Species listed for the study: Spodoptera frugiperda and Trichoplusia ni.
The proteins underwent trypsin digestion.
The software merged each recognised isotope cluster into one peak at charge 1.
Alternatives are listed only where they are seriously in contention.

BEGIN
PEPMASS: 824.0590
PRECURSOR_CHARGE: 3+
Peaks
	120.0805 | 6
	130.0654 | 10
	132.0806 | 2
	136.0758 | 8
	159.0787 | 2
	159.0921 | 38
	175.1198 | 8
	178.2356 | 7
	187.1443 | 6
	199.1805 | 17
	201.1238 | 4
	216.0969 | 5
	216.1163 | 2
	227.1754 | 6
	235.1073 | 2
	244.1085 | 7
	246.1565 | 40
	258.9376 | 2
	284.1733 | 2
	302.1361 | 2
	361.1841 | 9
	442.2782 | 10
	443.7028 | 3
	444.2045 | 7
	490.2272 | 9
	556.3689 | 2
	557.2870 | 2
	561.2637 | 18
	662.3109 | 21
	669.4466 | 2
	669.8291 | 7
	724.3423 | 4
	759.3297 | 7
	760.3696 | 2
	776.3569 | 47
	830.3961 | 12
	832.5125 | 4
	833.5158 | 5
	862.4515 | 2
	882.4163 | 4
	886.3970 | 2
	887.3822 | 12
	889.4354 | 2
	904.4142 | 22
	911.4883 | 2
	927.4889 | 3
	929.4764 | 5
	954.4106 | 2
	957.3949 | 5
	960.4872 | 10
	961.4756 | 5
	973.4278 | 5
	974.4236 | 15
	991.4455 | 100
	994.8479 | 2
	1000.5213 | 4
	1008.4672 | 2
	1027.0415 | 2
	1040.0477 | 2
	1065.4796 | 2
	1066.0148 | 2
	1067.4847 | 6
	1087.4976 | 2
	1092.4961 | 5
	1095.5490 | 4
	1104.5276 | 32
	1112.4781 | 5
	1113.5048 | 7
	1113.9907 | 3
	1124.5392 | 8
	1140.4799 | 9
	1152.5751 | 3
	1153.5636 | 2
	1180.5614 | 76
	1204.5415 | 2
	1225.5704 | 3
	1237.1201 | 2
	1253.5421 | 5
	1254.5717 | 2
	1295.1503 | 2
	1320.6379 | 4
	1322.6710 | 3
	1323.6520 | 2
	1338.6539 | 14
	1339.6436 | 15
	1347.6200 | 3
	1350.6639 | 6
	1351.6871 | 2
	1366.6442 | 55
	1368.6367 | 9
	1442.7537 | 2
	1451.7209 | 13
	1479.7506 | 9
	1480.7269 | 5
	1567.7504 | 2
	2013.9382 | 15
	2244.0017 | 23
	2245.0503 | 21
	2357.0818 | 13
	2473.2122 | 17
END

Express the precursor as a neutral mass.
The m/z less the proton mass (1.00728), all multiplied by 3, is 2469.155 Da.

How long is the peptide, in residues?
Residues: 21.

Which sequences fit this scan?
ILDDFREAYGWLSQNTAEDAR, probability 0.99

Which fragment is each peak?
120.08 immonium F | 136.08 immonium Y | 159.09 immonium W | 175.12 y_1 | 199.18 a_2 | 201.12 internal LS | 216.10 internal SQ | 227.18 b_2 | 235.11 internal AY | 244.11 internal GW | 246.16 y_2 | 302.14 internal TAE | 361.18 y_3 | 443.70 y_8-H2O++ | 490.23 y_4 | 561.26 y_5 | 662.31 y_6 | 759.33 y_7-NH3 | 776.36 y_7 | 886.40 y_8-H2O | 887.38 y_8-NH3 | 889.44 b_7 | 904.41 y_8 | 960.49 b_8 | 973.43 y_9-H2O | 974.42 y_9-NH3 | 991.45 y_9 | 1087.50 y_10-NH3 | 1104.53 y_10 | 1113.50 y_19-H2O++ | 1113.99 y_19-NH3++ | 1152.58 a_10 | 1180.56 b_10 | 1338.65 a_11 | 1347.62 y_12 | 1366.64 b_11 | 2013.94 y_17 | 2244.00 y_19 | 2357.08 y_20

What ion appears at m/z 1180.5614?
The signal at m/z 1180.5614 is annotated b_10: the first 10 residues (ILDDFREAYG), charge 1+.

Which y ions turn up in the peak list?
y1, y2, y3, y4, y5, y6, y7, y8, y9, y10, y12, y17, y19 and y20.

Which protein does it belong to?
dolichyl-diphosphooligosaccharide--protein glycotransferase (LOC118275936, A0A9R0DEK2, Spodoptera frugiperda), residues 529 to 549 (other genes whose proteins hold it: 3).